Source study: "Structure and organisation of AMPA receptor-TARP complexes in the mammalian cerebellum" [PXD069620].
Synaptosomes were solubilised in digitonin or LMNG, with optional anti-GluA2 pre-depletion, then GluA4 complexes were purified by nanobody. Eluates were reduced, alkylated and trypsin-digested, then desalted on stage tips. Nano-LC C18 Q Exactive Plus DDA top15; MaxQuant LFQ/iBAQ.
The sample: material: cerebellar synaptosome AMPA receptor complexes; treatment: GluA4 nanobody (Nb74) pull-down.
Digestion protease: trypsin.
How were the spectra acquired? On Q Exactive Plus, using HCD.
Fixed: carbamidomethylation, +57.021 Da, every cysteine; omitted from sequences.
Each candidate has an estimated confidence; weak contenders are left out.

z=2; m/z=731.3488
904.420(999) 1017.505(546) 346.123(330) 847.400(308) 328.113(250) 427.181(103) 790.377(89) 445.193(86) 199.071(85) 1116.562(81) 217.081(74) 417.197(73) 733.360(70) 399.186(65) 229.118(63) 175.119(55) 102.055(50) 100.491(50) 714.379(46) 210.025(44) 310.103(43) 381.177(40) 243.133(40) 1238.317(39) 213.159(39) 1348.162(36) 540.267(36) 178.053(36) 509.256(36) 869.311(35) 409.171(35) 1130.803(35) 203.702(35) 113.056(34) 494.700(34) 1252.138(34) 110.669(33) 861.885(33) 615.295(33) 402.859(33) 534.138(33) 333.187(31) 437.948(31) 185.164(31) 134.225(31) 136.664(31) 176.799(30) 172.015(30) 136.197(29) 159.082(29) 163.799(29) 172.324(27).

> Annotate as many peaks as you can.
y12: 904.420
y13: 1017.505
b3: 346.123
y11: 847.400
b3-H2O: 328.113
b4-H2O: 427.181
y10: 790.377
b4: 445.193
b2-H2O: 199.071
y14: 1116.562
b2: 217.081
a4: 417.197
y9: 733.360
internal-EV: 229.118
y1: 175.119
a1: 102.055
internal-VL: 213.159
b5-H2O: 540.267
y13^2: 509.256
b6: 615.295
y3: 333.187
internal-VL-CO: 185.164

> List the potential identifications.
- ESEVLGGGGGGSAASAR | secure

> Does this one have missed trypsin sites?
No missed cleavages.

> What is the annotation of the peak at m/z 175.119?
Assignment for m/z 175.119: y1, i.e. the last residue (R), charge 1+.

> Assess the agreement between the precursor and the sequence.
The computed m/z is 731.3501; the error is therefore -1.7 ppm.

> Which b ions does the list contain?
b2, b3, b4 and b6.